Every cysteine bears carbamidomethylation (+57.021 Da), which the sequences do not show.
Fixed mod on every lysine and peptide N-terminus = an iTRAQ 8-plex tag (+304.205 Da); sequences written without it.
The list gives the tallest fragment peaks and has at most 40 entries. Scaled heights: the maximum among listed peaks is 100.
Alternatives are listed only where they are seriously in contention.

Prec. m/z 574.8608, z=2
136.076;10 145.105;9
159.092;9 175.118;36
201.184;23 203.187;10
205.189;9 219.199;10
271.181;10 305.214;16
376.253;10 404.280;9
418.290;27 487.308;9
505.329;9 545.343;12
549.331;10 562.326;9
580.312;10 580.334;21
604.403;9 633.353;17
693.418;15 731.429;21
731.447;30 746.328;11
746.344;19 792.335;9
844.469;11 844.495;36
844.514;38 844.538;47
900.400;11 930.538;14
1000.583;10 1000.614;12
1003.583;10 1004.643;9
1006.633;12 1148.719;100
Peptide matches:
  LSVIGSIR, 90%
Modifications: only the fixed ones | Molecular formula: C44[13C]7H93N14[15N]O14 | Intensity explained: 21% | Bond coverage: 4 of 7 | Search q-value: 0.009 | Species: Felis catus | Neutral mass: 1147.707 Da
Identified fragments: y1 at 175.118, y2-17 at 271.181, whole tag at 305.214, b1 at 418.290, b2 at 505.329, y5 at 545.343, b3 at 604.403, y7 at 731.447

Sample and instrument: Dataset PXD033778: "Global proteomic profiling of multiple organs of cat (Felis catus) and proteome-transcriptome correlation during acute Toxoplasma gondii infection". The sample was prepared from Felis catus. Conditions of this sample: time: 7 days post-infection. Digested with trypsin. These spectra were measured on TripleTOF 5600.